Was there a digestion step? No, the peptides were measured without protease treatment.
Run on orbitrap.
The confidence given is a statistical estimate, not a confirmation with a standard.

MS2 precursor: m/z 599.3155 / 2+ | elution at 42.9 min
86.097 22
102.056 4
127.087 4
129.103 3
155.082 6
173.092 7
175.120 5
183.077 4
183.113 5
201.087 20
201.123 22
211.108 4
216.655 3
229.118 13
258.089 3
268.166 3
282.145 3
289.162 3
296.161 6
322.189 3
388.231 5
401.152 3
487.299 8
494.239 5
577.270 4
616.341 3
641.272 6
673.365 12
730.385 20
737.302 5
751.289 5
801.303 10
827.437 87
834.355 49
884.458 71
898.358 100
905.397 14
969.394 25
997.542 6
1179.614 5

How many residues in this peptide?
12 amino acid residues.

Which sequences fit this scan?
EAIGPGGEVVNR
Match probability: 0.99

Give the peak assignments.
86.10 -> immonium L/I | 102.06 -> a1 | 127.09 -> GP-CO internal | 155.08 -> GP internal | 173.09 -> a2 | 175.12 -> y1 | 183.08 -> b2-H2O | 201.09 -> b2 | 201.12 -> EV-CO internal | 211.11 -> EV-H2O internal | 229.12 -> EV internal | 268.17 -> IGP internal | 289.16 -> y2 | 296.16 -> b3-H2O | 388.23 -> y3 | 487.30 -> y4 | 616.34 -> y5 | 673.37 -> y6 | 730.39 -> y7 | 827.44 -> y8 | 884.46 -> y9 | 997.54 -> y10

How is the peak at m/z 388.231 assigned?
That's y3 at m/z 388.231, in other words the last 3 residues (VNR), charge 1+.